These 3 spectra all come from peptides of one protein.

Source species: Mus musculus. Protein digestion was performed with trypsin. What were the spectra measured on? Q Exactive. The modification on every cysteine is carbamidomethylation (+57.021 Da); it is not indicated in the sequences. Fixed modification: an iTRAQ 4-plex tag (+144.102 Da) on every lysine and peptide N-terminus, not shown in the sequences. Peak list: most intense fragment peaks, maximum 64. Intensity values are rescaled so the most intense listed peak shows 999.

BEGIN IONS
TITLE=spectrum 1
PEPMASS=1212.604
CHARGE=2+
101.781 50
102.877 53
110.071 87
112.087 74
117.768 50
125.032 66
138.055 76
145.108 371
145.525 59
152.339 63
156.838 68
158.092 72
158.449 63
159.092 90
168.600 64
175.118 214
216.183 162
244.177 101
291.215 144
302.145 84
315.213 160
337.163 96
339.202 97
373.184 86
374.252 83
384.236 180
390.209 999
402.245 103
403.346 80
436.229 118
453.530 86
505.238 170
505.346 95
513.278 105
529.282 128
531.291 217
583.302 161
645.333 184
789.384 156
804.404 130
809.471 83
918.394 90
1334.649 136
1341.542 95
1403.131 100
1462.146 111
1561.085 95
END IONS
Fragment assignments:
m/z 175.118: y1
m/z 390.209: y4
m/z 505.238: y5
m/z 804.404: y7
m/z 1334.649: y12
m/z 244.177: b1
m/z 315.213: b2
m/z 402.245: b3
m/z 531.291: b4
m/z 645.333: b5
m/z 789.384: b7
m/z 158.092: y1-NH3
m/z 302.145: y3-NH3
m/z 373.184: y4-NH3
m/z 384.236: b3-H2O
m/z 513.278: b4-H2O
m/z 216.183: a1
m/z 374.252: a3
m/z 112.087: imm R-NH3
m/z 159.092: imm W
m/z 145.108: intact tag
Ranked matches:
* VASENSGLSTCTVGLWIDAGSR (prob. 0.99)

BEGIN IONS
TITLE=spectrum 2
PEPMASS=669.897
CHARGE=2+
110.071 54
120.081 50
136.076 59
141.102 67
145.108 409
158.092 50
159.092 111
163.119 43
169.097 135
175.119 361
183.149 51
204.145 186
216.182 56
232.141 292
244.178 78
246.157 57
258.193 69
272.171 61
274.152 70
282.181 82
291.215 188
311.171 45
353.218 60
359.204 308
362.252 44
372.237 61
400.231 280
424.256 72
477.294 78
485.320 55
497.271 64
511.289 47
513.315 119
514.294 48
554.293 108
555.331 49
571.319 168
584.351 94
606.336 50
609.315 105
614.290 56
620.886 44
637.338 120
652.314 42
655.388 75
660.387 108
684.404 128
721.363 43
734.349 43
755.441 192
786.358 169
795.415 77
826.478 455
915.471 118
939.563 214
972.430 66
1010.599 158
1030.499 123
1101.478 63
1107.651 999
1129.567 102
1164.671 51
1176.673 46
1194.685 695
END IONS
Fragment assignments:
m/z 175.119: y1
m/z 514.294: y4
m/z 571.319: y5
m/z 684.404: y6
m/z 755.441: y7
m/z 826.478: y8
m/z 939.563: y9
m/z 1010.599: y10
m/z 1107.651: y11
m/z 232.141: b1
m/z 400.231: b3
m/z 513.315: b4
m/z 584.351: b5
m/z 655.388: b6
m/z 1164.671: b11
m/z 158.092: y1-NH3
m/z 497.271: y4-NH3
m/z 554.293: y5-NH3
m/z 204.145: a1
m/z 372.237: a3
m/z 485.320: a4
m/z 141.102: PA-CO internal
m/z 169.097: PA internal
m/z 282.181: PAI internal
m/z 353.218: PAIA internal
m/z 424.256: PAIAA internal
m/z 145.108: intact tag
Ranked matches:
* SPAIAALGPIER (prob. 0.99)

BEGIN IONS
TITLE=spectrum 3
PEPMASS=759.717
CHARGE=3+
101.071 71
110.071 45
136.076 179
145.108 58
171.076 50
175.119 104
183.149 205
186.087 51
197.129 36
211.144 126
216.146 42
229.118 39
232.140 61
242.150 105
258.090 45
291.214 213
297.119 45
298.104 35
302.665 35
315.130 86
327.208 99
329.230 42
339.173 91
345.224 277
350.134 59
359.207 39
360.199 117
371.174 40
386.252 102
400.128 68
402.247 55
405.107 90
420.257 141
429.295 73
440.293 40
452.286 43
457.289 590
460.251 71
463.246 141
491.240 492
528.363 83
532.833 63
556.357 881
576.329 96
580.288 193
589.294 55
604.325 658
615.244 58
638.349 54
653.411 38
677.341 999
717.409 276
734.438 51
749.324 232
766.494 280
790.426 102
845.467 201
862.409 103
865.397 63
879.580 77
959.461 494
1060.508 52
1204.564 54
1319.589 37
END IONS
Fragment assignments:
m/z 175.119: y1
m/z 232.140: y2
m/z 345.224: y3
m/z 460.251: y4
m/z 589.294: y5
m/z 749.324: y6
m/z 862.409: y7
m/z 959.461: y8
m/z 1060.508: y9
m/z 1204.564: y11
m/z 1319.589: y12
m/z 360.199: b2
m/z 491.240: b3
m/z 604.325: b4
m/z 717.409: b5
m/z 845.467: b6
m/z 463.246: a3
m/z 576.329: a4
m/z 371.174: PIC internal
m/z 405.107: CED internal
m/z 615.244: PICED internal
m/z 101.071: imm Q
m/z 145.108: intact tag
Ranked matches:
* TNMLLQLDGSTPICEDIGR (prob. 0.99)

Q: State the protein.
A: Mitochondrial-processing peptidase subunit beta (Pmpcb, Q9CXT8).

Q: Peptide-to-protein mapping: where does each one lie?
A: VASENSGLSTCTVGLWIDAGSR (69-90), TNMLLQLDGSTPICEDIGR (406-424), SPAIAALGPIER (462-473).

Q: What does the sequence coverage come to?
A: Residue count: 53 covered of 489 total (11%).